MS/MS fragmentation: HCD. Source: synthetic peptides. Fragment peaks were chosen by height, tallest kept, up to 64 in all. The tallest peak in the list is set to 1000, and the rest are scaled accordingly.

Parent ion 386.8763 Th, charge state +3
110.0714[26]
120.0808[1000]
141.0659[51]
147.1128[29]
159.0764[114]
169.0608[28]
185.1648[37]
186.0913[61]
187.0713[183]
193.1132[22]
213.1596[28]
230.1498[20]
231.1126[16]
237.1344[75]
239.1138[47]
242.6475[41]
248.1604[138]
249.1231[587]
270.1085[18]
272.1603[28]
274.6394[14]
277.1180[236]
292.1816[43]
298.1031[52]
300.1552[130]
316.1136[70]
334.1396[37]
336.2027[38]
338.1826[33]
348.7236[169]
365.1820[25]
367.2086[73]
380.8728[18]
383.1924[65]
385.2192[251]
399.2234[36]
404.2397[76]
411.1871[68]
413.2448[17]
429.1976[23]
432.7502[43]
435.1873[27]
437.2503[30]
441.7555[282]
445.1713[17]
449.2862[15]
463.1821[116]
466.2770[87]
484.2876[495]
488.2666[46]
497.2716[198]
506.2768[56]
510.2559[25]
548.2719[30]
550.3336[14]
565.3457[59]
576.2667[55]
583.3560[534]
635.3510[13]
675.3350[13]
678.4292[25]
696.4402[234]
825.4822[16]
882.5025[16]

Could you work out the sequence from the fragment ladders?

Precursor record: m/z 386.8763 | charge 3+ | neutral mass 1157.607 Da.

y ladder, starting at 19.018 for water plus a proton, read from the C-terminus:
y1 147.1128: +128.0950 = K
y2 248.1604: +101.0476 = T
y3 385.2192: +137.0588 = H
y4 484.2876: +99.0684 = V
y5 583.3560: +99.0684 = V
y6 696.4402: +113.0842 = L/I
y7 825.4822: +129.0420 = E
y8 882.5025: +57.0203 = G
From the end of the y ladder to the whole peptide (MH+): 276.11 = a gap (could be E + F, in either order)

From the N-terminus, the b series, with one proton (1.007) as its origin:
b2 277.1180: +276.1107 = a gap (could be E + F, in either order)
b3 334.1396: +57.0216 = G
b4 463.1821: +129.0425 = E
b5 576.2667: +113.0846 = L/I
b6 675.3350: +99.0683 = V

Result: (276.1107 Da)GELVVHTK, incomplete where a mass is shown. Mass does not tell L from I, so L stands for either.

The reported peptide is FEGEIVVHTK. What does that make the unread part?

276.1107: FE, 276.111 by calculation
Peptide mass: 1157.608 Da (calculated).

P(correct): 99%
What each peak is: 110.0714 = H immonium | 120.0808 = F immonium | 147.1128 = y1 | 159.0764 = EG-CO internal | 169.0608 = EG-H2O internal | 185.1648 = IV-CO internal | 187.0713 = EG internal | 193.1132 = y3²⁺ | 213.1596 = IV internal | 230.1498 = y2-H2O | 237.1344 = VH internal | 239.1138 = HT internal | 242.6475 = y4²⁺ | 248.1604 = y2 | 249.1231 = a2 | 277.1180 = b2 | 292.1816 = y5²⁺ | 298.1031 = EGE-H2O internal | 300.1552 = GEI internal | 316.1136 = EGE internal | 334.1396 = b3 | 336.2027 = VVH internal | 338.1826 = VHT internal | 348.7236 = y6²⁺ | 367.2086 = y3-H2O | 380.8728 = prec-H2O³⁺ | 385.2192 = y3 | 399.2234 = GEIV internal | 404.2397 = y7-H2O²⁺ | 413.2448 = y7²⁺ | 429.1976 = EGEI internal | 432.7502 = y8-H2O²⁺ | 435.1873 = a4 | 437.2503 = VVHT internal | 441.7555 = y8²⁺ | 445.1713 = b4-H2O | 449.2862 = IVVH internal | 463.1821 = b4 | 466.2770 = y4-H2O | 484.2876 = y4 | 497.2716 = y9-H2O²⁺ | 506.2768 = y9²⁺ | 548.2719 = a5 | 565.3457 = y5-H2O | 576.2667 = b5 | 583.3560 = y5 | 675.3350 = b6 | 678.4292 = y6-H2O | 696.4402 = y6 | 825.4822 = y7 | 882.5025 = y8